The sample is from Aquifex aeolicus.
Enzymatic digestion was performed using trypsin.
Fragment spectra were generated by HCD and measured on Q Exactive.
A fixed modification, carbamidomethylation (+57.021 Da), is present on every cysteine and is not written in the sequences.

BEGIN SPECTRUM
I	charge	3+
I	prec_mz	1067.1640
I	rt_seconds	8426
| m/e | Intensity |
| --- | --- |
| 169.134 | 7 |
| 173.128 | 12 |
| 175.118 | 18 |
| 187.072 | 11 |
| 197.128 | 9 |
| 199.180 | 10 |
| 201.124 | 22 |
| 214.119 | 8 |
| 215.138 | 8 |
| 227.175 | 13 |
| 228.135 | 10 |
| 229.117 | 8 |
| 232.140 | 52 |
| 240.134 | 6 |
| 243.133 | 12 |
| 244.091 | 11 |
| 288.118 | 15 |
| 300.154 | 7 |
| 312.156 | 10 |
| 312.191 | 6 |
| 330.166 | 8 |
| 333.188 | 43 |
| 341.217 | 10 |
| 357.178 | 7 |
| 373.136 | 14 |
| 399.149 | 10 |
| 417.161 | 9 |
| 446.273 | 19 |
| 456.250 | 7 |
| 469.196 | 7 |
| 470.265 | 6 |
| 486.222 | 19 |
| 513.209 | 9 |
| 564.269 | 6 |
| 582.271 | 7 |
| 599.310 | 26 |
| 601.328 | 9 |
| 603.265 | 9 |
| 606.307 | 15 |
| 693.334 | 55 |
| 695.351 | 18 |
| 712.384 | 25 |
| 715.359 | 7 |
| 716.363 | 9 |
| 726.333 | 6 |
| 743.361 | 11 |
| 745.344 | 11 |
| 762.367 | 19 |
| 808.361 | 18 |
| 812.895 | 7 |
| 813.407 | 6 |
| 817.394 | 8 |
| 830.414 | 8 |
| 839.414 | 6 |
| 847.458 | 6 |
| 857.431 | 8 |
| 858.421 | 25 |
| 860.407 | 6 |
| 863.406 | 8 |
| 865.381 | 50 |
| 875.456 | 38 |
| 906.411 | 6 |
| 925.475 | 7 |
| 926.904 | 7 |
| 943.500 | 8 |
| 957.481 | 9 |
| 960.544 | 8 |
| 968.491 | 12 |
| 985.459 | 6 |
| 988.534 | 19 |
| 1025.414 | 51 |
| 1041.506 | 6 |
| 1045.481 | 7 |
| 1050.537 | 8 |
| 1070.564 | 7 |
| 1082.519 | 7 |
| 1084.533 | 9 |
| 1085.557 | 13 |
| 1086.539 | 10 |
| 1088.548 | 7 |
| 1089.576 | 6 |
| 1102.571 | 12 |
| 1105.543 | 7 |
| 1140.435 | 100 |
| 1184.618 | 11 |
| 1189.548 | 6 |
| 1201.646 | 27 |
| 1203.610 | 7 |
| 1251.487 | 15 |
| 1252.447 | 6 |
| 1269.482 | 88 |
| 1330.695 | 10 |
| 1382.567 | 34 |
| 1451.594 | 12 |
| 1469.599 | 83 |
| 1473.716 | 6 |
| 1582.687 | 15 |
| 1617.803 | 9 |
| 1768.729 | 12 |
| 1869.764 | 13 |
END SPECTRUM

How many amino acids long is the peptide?
Number of residues: 28.

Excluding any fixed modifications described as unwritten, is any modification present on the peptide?
Modifications to report: none.

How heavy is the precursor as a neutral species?
3198.470 Da, where the mass equals 3 times (m/z − 1.00728).

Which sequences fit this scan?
{"ILNEELYLNVETGEISLEDCGDSCLTGR": "very high"}

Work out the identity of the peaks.
173.128 = internal IS-CO; 175.118 = y1; 187.072 = internal GE; 197.128 = internal LT-H2O; 199.180 = a2; 201.124 = internal IS; 214.119 = internal NV; 215.138 = internal LT; 227.175 = b2; 228.135 = internal LN; 229.117 = internal VE; 232.140 = y2; 243.133 = internal EL; 244.091 = internal NE; 288.118 = internal ETG; 300.154 = internal GEI; 312.156 = internal VET-H2O; 330.166 = internal VET; 333.188 = y3; 341.217 = b3; 357.178 = internal LNE; 373.136 = internal NEE; 417.161 = internal ETGE; 446.273 = y4; 470.265 = b4; 486.222 = internal LNEE; 513.209 = y9²⁺; 582.271 = b5-NH3; 599.310 = b5; 606.307 = y5; 693.334 = y6; 695.351 = b6-NH3; 712.384 = b6; 808.361 = y7; 847.458 = a7; 857.431 = b7-H2O; 858.421 = b7-NH3; 865.381 = y8; 875.456 = b7; 960.544 = a8; 988.534 = b8; 1025.414 = y9; 1085.557 = b9-NH3; 1102.571 = b9; 1140.435 = y10; 1184.618 = b10-NH3; 1201.646 = b10; 1251.487 = y11-H2O; 1252.447 = y11-NH3; 1269.482 = y11; 1330.695 = b11; 1382.567 = y12; 1451.594 = y13-H2O; 1469.599 = y13; 1582.687 = y14; 1617.803 = b14; 1768.729 = y16; 1869.764 = y17

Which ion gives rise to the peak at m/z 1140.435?
The m/z 1140.435 peak is y10, meaning the last 10 residues (DCGDSCLTGR), charge 1+.

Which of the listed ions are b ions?
b2, b3, b4, b5, b6, b7, b8, b9, b10, b11 and b14.